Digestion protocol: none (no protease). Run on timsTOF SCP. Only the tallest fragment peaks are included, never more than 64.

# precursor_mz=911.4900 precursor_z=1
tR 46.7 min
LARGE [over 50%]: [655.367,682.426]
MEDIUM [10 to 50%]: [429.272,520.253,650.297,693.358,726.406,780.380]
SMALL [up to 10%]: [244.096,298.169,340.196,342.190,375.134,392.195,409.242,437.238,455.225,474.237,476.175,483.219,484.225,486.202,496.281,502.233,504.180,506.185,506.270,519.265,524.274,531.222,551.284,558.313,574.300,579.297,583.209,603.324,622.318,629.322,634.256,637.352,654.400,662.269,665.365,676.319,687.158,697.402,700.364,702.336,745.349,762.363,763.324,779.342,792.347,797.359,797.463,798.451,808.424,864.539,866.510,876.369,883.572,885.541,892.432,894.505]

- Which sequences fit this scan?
  GQAPEPLSL, 0.99

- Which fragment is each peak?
  * 655.367 = y6
* 429.272 = y4
* 780.380 = b8
* 726.406 = y7
* 693.358 = b7
* 437.238 = int(PEPL)
* 665.365 = a7
* 637.352 = y6-H2O
* 524.274 = int(PEPLS)
* 483.219 = b5
* 558.313 = y5
* 455.225 = a5

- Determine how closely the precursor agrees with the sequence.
  The calculated value is m/z 911.4833, and the resulting error is +7.4 ppm.

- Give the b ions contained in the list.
  b5, b7 and b8.

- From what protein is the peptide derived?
  Doublesex- and mab-3-related transcription factor C1 (DMRTC1, Q5HYR2), residues 51 to 59.